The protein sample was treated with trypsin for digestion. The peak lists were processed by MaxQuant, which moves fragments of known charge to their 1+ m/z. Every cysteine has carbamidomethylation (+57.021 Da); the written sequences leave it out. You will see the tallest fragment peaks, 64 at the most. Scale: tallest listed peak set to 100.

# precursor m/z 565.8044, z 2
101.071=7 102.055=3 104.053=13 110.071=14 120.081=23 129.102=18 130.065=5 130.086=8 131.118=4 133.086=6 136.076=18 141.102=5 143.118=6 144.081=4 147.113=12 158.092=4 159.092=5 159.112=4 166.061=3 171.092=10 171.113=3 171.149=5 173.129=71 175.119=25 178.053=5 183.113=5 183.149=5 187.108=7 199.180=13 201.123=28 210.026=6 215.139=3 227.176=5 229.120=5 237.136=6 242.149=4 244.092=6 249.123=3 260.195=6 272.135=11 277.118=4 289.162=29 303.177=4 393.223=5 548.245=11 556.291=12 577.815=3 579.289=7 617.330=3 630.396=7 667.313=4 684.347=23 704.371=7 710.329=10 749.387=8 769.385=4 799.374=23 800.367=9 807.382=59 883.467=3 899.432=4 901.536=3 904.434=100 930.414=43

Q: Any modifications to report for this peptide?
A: None to report.

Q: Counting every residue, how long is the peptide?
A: 9 residues long.

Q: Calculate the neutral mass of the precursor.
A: Subtract 1.00728 from the m/z and multiply the result by 2: 1129.594 Da.

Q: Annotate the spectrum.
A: {"175.119": "y1 +R", "303.177": "y2 +Q", "579.289": "y4 +FE", "710.329": "y5 +M", "807.382": "y6 +P", "904.434": "y7 +P", "227.176": "b2 +IL", "158.092": "y1-NH3", "199.180": "a2", "101.071": "imm Q", "102.055": "imm E", "104.053": "imm M", "120.081": "imm F"}

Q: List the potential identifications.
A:
- ILPPMFEQR - 0.99

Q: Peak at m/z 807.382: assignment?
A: m/z 807.382 = y6; the last 6 residues (PMFEQR), charge 1+.

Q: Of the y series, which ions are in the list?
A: y1, y2, y4, y5, y6 and y7.

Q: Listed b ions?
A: b2.